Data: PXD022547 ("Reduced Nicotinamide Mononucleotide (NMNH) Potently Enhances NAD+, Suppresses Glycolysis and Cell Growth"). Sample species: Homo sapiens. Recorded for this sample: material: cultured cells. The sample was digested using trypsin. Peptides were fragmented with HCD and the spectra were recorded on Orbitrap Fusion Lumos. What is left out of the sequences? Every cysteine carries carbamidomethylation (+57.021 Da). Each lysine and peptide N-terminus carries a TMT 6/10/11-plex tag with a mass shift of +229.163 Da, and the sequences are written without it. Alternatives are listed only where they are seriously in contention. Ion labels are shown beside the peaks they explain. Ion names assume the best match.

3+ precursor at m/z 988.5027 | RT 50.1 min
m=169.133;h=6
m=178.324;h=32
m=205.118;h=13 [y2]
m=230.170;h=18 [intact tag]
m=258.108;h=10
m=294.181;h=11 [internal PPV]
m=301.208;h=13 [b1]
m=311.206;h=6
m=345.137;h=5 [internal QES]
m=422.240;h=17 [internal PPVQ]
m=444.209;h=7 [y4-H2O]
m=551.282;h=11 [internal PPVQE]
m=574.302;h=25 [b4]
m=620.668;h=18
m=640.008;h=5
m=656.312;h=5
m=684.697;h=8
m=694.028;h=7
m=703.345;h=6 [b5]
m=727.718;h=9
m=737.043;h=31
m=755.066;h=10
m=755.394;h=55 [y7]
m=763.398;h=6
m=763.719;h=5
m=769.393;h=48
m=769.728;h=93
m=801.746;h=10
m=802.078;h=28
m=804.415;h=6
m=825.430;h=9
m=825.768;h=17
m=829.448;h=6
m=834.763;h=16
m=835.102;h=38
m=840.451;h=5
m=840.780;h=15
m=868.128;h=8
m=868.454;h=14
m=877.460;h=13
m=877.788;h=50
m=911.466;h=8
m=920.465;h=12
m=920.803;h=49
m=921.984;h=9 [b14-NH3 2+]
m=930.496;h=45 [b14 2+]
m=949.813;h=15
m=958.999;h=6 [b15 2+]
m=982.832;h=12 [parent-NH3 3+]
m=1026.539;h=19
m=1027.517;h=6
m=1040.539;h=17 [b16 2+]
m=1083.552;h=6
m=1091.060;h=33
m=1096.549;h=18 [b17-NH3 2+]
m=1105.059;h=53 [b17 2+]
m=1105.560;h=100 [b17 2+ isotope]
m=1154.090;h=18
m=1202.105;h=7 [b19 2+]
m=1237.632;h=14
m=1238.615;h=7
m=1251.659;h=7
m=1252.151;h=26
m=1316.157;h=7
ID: ATGDETGAKVERADGYEPPVQESV (0.90)
Modifications: only the fixed ones
Bonds covered: 9 of 23
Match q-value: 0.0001
Source protein: Small ribosomal subunit protein eS1 (RPS3A, P61247)
Location: 241-264
Species: Homo sapiens